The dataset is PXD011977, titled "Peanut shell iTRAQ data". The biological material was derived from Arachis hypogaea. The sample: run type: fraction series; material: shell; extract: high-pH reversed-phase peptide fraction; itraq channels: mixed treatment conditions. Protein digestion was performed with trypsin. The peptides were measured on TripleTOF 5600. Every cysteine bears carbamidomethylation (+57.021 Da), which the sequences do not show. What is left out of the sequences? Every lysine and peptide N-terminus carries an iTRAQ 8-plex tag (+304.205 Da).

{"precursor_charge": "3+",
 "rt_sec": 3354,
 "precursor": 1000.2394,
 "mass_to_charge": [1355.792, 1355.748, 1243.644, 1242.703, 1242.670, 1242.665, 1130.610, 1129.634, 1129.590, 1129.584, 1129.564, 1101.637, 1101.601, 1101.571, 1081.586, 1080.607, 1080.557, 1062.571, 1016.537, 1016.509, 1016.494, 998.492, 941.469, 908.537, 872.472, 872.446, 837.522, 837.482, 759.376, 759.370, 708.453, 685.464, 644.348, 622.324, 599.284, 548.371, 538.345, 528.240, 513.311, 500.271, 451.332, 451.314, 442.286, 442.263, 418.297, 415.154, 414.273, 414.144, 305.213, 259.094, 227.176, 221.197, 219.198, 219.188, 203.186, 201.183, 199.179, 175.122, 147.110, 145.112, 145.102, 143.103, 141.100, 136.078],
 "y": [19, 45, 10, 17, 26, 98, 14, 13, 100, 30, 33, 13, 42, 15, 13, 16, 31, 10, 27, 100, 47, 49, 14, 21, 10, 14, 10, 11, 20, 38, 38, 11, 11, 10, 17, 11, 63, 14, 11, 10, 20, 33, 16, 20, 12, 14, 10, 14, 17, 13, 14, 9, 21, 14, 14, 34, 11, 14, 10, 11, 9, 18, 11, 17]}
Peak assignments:
y_1 +K 451.314
y_2 +S 538.345
y_4 +GI 708.453
y_5 +E 837.482
y_6 +A 908.537
b_2 +HA 513.311
b_3 +M 644.348
b_4 +D 759.376
b_5 +L 872.472
b_7 +SG 1016.509
b_8 +L 1129.590
b_9 +L 1242.670
b_10 +L 1355.748
b_18 2+ 1081.586
y_8-H2O 1062.571
b_6-H2O 941.469
b_7-H2O 998.492
a_1 414.273
a_8 1101.601
int. LL-CO 199.179
int. LL 227.176
immonium Y 136.078
whole tag 305.213
Interpretation: HAMDLSGLLLLYSSLGDAEGISK, confident
Modifications: only the fixed ones
Formula: C119[13C]14H220N32[15N]2O41S
Precursor neutral mass: 2997.696 Da